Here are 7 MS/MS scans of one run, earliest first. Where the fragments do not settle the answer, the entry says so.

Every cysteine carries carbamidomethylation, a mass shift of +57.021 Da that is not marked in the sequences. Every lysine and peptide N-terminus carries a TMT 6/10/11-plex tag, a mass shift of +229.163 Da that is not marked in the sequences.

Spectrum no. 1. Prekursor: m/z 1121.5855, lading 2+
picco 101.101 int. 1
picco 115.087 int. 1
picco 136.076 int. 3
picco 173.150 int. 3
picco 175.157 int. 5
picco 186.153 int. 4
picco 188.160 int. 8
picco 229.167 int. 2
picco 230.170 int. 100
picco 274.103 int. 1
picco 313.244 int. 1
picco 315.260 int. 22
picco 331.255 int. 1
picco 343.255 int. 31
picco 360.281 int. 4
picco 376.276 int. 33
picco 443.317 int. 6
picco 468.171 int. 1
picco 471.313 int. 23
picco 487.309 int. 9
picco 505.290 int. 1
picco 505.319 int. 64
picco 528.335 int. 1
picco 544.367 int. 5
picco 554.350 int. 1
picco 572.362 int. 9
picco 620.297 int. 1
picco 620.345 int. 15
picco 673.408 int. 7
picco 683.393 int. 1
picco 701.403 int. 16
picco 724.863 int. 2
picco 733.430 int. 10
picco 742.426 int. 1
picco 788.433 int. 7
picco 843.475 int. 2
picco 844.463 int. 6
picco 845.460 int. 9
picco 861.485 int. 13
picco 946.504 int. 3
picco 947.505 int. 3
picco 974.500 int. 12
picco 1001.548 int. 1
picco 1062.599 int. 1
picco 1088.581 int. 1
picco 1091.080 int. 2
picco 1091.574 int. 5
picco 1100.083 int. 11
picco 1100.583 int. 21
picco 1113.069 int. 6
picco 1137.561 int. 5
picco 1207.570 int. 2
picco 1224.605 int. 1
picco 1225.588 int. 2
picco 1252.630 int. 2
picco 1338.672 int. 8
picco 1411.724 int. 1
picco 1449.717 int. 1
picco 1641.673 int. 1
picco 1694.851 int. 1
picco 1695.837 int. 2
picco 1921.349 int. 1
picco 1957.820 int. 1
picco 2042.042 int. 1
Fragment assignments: 376.276 = y1 | 505.319 = y2 | 620.345 = y3 | 733.430 = y4 | 343.255 = b1 | 471.313 = b2 | 572.362 = b3 | 701.403 = b4 | 788.433 = b5 | 845.460 = b6 | 974.500 = b7 | 1137.561 = b8 | 1224.605 = b9 | 487.309 = y2-H2O | 844.463 = y5-H2O | 1001.548 = y6-NH3 | 1088.581 = y7-NH3 | 554.350 = b3-H2O | 683.393 = b4-H2O | 1207.570 = b9-NH3 | 315.260 = a1 | 443.317 = a2 | 544.367 = a3 | 673.408 = a4 | 946.504 = a7 | 1113.069 = prec-NH3²⁺ | 274.103 = ESG internal | 136.076 = imm(Y) | 230.170 = intact tag | 947.505 = a7 iso1
Hits:
1. LQTESGEYSRQ[Deamidated]LDEK [90%]
Modified residues: deamidation on Q11
Elemental formula: C90[13C]8H158N22[15N]2O35
Monoisotopic mass: 2241.1531 Da
Matched intensity: 78%
Protein: Myosin-1 (Myh1, Q5SX40)
Position in protein: 1287-1301
Taxon: Mus musculus

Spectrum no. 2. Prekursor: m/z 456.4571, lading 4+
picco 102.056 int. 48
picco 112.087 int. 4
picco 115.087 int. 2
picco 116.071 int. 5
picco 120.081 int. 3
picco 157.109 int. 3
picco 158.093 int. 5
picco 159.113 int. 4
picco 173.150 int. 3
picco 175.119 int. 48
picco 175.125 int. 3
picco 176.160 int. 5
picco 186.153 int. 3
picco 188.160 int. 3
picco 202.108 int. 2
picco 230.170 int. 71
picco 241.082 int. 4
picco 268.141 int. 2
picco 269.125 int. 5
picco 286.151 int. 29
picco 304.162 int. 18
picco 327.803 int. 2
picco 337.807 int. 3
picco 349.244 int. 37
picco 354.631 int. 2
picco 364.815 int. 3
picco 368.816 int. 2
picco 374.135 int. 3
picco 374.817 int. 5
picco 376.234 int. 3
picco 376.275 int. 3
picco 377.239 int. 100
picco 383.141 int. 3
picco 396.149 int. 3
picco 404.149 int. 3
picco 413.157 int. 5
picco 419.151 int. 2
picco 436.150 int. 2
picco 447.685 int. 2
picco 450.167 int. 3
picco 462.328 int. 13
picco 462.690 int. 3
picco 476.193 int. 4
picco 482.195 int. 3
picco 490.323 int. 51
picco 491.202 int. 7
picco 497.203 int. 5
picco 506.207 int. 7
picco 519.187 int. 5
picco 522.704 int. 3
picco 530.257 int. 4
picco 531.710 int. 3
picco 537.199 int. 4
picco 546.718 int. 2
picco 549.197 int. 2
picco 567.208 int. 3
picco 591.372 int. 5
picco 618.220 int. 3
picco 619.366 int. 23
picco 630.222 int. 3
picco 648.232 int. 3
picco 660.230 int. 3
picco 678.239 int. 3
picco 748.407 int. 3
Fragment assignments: 175.119 = y1 | 304.162 = y2 | 377.239 = b1 | 490.323 = b2 | 619.366 = b3 | 748.407 = b4 | 157.109 = y1-H2O | 158.093 = y1-NH3 | 286.151 = y2-H2O | 436.150 = y7-H2O²⁺ | 349.244 = a1 | 462.328 = a2 | 591.372 = a3 | 102.056 = imm(E) | 112.087 = imm(R-NH3) | 120.081 = imm(F) | 230.170 = intact tag
Hits:
1. FLEESVSM[Oxidation]SPEER, carrying a calcium ion in place of two protons (+37.947 Da) at an undetermined site [90%]

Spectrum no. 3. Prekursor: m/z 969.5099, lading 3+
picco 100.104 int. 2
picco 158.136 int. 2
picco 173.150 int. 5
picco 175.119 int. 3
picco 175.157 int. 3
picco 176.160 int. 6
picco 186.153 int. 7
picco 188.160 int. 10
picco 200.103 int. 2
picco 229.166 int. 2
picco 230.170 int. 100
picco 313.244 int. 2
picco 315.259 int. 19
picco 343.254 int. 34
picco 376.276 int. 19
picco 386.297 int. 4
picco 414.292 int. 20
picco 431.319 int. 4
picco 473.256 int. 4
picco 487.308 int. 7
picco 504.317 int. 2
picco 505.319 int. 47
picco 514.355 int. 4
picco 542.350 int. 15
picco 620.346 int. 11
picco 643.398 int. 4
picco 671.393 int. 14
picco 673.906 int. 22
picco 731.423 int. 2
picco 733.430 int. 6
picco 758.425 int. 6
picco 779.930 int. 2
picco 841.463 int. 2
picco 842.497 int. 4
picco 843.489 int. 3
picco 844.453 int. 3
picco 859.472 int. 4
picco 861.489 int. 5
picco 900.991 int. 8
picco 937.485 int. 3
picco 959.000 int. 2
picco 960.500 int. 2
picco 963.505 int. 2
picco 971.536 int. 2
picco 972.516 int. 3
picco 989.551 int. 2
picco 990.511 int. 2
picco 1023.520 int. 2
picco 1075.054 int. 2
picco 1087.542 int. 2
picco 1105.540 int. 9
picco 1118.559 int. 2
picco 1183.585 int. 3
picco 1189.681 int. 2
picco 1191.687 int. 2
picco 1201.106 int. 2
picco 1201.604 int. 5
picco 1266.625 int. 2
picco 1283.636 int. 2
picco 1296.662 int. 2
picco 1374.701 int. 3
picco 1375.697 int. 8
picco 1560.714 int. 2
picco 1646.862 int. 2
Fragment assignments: 376.276 = y1 | 505.319 = y2 | 620.346 = y3 | 733.430 = y4 | 861.489 = y5 | 989.551 = y6 | 673.906 = y7²⁺ | 731.423 = y8²⁺ | 1075.054 = y14²⁺ | 1118.559 = y15²⁺ | 343.254 = b1 | 414.292 = b2 | 542.350 = b3 | 671.393 = b4 | 758.425 = b5 | 859.472 = b6 | 1560.714 = b12 | 1023.520 = b14²⁺ | 1087.542 = b15²⁺ | 1201.604 = b17²⁺ | 487.308 = y2-H2O | 971.536 = y6-H2O | 972.516 = y6-NH3 | 779.930 = y9-NH3²⁺ | 841.463 = b6-H2O | 315.259 = a1 | 386.297 = a2 | 514.355 = a3 | 643.398 = a4 | 963.505 = prec-H2O³⁺ | 200.103 = AQ internal | 230.170 = intact tag
Hits:
1. LAQESTM[Oxidation]D[Dehydrated]VENDKQQLDEK [60%]
2. LAQESTM[Oxidation]DVEND[Dehydrated]KQQLDEK [15%]
3. LAQESTM[Oxidation]DVE[Dehydrated]NDKQQLDEK [5%]
The doubt is over which residue is modified.
Protein: Myosin-1 (Myh1, Q5SX40)
Position in protein: 1068-1086
Taxon: Mus musculus

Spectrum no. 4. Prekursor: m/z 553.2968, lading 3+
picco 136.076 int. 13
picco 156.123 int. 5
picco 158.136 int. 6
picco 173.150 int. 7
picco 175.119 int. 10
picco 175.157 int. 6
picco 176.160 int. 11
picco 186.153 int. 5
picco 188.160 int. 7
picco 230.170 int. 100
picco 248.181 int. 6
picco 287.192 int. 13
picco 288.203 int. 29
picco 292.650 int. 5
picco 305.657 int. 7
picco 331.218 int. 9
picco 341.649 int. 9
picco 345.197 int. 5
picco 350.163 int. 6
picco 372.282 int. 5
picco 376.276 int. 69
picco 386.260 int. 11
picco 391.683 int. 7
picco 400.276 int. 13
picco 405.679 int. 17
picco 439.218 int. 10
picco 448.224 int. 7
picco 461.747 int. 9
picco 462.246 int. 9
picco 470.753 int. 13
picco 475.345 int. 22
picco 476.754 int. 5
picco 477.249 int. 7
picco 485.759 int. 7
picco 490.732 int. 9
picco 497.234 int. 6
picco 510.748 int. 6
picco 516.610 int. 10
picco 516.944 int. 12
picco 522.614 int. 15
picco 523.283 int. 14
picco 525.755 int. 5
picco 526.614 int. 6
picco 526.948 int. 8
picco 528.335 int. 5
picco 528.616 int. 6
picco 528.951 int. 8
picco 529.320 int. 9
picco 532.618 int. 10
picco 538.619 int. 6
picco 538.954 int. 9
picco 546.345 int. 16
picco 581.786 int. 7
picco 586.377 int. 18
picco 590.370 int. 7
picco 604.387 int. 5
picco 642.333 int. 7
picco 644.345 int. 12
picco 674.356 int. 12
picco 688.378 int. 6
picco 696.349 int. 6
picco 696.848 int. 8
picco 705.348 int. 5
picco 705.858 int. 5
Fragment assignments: 376.276 = y1 | 475.345 = y2 | 642.333 = y3 | 485.759 = y6²⁺ | 331.218 = b1 | 688.378 = b4 | 476.754 = y6-H2O²⁺ | 477.249 = y6-NH3²⁺ | 230.170 = intact tag
Hits:
1. TLEDQLSEVK, carrying a calcium ion in place of two protons (+37.947 Da) at an undetermined site [90%]
Protein: Myosin-4 (Myh4, Q5SX39)
Position in protein: 1255-1264
Taxon: Mus musculus

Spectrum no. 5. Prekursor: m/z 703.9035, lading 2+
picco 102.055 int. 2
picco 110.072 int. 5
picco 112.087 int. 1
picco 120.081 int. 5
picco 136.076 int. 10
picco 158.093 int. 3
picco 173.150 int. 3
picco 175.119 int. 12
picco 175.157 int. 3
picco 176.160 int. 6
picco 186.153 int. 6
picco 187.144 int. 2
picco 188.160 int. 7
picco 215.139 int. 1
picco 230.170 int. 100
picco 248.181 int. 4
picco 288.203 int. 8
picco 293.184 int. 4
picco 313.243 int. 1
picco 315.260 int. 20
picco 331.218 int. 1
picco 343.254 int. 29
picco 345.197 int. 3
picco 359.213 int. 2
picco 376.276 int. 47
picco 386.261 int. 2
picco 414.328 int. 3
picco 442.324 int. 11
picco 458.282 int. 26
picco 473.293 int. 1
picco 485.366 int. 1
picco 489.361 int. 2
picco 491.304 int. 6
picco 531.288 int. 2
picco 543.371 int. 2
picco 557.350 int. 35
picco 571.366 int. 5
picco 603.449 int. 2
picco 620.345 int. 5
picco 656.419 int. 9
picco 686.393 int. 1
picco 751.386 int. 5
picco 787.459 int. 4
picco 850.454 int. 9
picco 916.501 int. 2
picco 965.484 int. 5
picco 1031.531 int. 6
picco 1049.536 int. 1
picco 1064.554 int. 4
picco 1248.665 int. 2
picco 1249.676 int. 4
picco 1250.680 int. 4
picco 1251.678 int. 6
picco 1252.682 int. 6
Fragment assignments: 376.276 = y1 | 491.304 = y2 | 620.345 = y3 | 751.386 = y4 | 850.454 = y5 | 965.484 = y6 | 1064.554 = y7 | 343.254 = b1 | 442.324 = b2 | 557.350 = b3 | 656.419 = b4 | 787.459 = b5 | 916.501 = b6 | 1031.531 = b7 | 473.293 = y2-H2O | 315.260 = a1 | 414.328 = a2 | 102.055 = imm(E) | 230.170 = intact tag
Hits:
1. LVDVMEDK [99%]
Modified residues: only the fixed ones
Elemental formula: C56[13C]8H109N11[15N]2O19S
Monoisotopic mass: 1405.7892 Da
Matched intensity: 67%
Protein: L-lactate dehydrogenase A chain (Ldha, P06151)
Position in protein: 50-57
Taxon: Mus musculus

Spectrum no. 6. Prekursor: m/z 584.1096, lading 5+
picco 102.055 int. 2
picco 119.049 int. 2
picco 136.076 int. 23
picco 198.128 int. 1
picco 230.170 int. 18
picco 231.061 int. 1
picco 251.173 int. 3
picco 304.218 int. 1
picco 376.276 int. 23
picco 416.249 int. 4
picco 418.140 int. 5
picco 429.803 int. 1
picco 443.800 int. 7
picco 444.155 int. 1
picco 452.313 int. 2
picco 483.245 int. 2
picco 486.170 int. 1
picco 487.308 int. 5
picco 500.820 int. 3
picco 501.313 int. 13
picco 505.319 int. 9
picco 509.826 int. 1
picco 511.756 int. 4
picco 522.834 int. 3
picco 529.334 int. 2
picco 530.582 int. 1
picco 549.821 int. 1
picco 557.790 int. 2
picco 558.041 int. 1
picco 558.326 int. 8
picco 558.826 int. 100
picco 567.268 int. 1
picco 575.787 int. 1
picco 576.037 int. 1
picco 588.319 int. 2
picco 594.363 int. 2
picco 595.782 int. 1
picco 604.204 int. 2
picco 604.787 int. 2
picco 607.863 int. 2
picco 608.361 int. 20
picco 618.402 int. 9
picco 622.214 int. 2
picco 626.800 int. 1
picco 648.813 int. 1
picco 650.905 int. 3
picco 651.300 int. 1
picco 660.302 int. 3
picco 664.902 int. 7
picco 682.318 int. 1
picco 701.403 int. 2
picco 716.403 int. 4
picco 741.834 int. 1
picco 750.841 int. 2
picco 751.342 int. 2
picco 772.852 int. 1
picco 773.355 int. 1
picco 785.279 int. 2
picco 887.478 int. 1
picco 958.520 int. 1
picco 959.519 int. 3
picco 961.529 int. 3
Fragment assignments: 376.276 = y1 | 505.319 = y2 | 618.402 = y3 | 483.245 = y6²⁺ | 648.813 = y9²⁺ | 416.249 = b1 | 529.334 = b2 | 443.800 = b3²⁺ | 501.313 = b4²⁺ | 558.826 = b5²⁺ | 608.361 = b6²⁺ | 664.902 = b7²⁺ | 487.308 = y2-H2O | 549.821 = b5-H2O²⁺ | 231.061 = DD internal | 588.319 = KDD internal | 701.403 = LKDD internal | 102.055 = imm(E) | 136.076 = imm(Y) | 230.170 = intact tag
Hits:
1. WLKDDVLYETETPPDLEK, carrying a calcium ion in place of two protons (+37.947 Da) at an undetermined site [90%]
Protein: Myomesin 2 (Myom2, Q14BI5)
Position in protein: 1163-1180
Taxon: Mus musculus

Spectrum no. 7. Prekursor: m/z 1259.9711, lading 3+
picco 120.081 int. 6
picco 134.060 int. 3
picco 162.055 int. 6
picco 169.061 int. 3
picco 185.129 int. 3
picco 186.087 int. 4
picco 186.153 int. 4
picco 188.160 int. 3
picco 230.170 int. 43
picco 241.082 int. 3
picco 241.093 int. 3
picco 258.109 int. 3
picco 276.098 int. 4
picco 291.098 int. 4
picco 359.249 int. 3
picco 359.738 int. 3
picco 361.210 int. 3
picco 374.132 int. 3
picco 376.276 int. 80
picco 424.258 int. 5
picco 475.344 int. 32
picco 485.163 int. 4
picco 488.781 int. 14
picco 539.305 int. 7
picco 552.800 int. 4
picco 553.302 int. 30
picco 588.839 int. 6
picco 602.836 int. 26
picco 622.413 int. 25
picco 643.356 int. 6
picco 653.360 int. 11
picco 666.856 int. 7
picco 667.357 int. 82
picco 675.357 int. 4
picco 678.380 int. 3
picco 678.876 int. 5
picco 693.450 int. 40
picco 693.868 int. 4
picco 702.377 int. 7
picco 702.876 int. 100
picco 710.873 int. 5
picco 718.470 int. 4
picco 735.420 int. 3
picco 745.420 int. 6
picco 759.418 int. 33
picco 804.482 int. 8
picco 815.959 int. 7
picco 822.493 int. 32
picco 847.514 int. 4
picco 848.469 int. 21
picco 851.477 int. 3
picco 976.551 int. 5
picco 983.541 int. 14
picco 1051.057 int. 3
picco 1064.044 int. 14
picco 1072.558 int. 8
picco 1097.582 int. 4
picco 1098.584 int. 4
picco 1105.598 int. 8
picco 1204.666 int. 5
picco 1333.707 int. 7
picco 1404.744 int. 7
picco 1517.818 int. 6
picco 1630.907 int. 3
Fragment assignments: none made
Hits: not identified

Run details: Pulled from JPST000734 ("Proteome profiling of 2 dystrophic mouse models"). organism=Mus musculus. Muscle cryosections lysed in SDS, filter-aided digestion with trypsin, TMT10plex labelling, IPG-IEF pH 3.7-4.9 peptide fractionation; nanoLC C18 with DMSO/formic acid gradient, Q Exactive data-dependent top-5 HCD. Experimental condition: strain: C57BL/6 background; material: tibialis anterior muscle; health: mixed: healthy and Duchenne muscular dystrophy models; time: 80 weeks of age; multiplexed genotypes: wild type, mdx, mdx52 (3 mice each); fraction: IEF fraction 23. The protein sample was treated with trypsin for digestion. Mass spectrometer: Q Exactive. Fragmentation method: HCD.